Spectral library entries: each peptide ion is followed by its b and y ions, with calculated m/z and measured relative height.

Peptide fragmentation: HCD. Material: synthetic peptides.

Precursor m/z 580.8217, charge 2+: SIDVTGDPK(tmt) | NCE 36
201.123 17 b2
316.150 38 b3
376.276 6 y1
415.219 1 b4
473.328 100 y2
588.355 3 y3
645.377 10 y4
746.425 17 y5
845.493 2 y6
960.520 4 y7

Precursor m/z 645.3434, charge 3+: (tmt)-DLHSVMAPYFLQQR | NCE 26
175.119 3 y1
298.174 13 b3++
303.178 2 y2
341.690 49 b4++
345.197 4 b1
391.224 64 b5++
431.236 5 y3
456.744 77 b6++
458.281 4 b2
476.256 52 y7++
492.263 72 b7++
511.775 10 y8++
540.789 4 b8++
544.320 8 y4
595.340 8 b3
622.321 6 b9++
682.372 7 b4
691.389 17 y5
695.855 4 b10++
752.397 2 b11++
781.441 6 b5
795.417 1 y13++
854.452 13 y6
912.481 10 b6
951.505 100 y7
983.518 23 b7
1022.542 27 y8
1153.582 25 y9
1252.651 4 y10
1339.683 2 y11

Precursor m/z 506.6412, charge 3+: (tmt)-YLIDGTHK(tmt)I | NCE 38
132.102 3 y1
313.713 56 y3++
364.237 7 y4++
392.748 23 y5++
393.234 35 b1
450.261 4 y6++
489.360 100 y2
506.318 64 b2
506.803 7 y7++
515.282 8 b7++
563.345 3 y8++
619.402 23 b3
626.419 26 y3
727.466 2 y4
734.429 54 b4
784.488 5 y5
791.450 26 b5
892.498 30 b6
899.515 7 y6
1012.599 2 y7

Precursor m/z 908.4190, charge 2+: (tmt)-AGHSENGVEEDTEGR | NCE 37
175.119 18 y1
232.140 58 y2
301.207 27 b1
358.229 24 b2
441.717 22 b7++
462.231 100 y4
491.251 7 b8++
495.288 28 b3
555.773 9 b9++
577.258 27 y5
582.320 17 b4
677.807 10 b11++
706.300 22 y6
711.362 21 b5
825.405 14 b6
882.427 16 b7
991.433 38 y9
1105.476 26 y10
1321.550 27 y12
1354.607 25 b11
1515.631 17 y14

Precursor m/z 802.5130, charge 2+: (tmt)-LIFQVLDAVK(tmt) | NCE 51
343.254 100 b1
376.276 24 y1
456.338 45 b2
475.344 7 y2
546.381 11 y3
603.407 21 b3
661.408 3 y4
731.465 16 b4
774.492 2 y5
830.534 2 b5
1058.645 2 b7

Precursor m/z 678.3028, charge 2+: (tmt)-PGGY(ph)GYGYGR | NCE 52
175.119 100 y1
232.140 36 y2
384.244 22 b2
395.204 12 y3
441.266 57 b3
452.225 21 y4
615.289 8 y5
672.310 12 y6
684.296 25 b4
741.317 36 b5
904.380 5 b6
961.402 5 b7
1029.383 4 y9